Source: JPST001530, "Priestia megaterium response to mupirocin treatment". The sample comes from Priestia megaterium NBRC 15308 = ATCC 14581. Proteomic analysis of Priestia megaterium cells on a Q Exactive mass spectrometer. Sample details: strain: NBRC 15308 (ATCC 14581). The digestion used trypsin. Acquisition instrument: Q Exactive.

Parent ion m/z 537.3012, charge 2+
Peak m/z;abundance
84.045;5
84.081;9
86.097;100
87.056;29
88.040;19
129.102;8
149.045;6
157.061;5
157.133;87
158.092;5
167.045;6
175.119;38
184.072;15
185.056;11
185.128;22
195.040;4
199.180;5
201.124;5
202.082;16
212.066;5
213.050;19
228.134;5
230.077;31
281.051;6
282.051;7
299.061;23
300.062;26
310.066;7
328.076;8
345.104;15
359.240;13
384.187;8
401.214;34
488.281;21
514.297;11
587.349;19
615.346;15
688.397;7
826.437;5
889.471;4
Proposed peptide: ALNSTVEALR
Match probability: 99%
Modified residues: none | Formula: C45H80N14O16 | Monoisotopic mass: 1072.5877 Da | Backbone bonds with an ion: 6 of 9 | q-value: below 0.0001 | Neutral mass: 1072.588 Da
Interpreted peaks: 175.119 y1, 359.240 y3, 488.281 y4, 587.349 y5, 688.397 y6, 889.471 y8, 185.128 b2, 158.092 y1-NH3, 157.133 a2, 184.072 int NS-H2O, 201.124 int TV, 202.082 int NS, 228.134 int LN, 84.045 immonium E-H2O, 86.097 immonium L/I, 87.056 immonium N
Probable second peptide in the scan: NDDLTIPER, 2+, precursor 536.77. Ions: 230.077 b2, 345.104 b3, 401.214 y3, 514.297 y4, 615.346 y5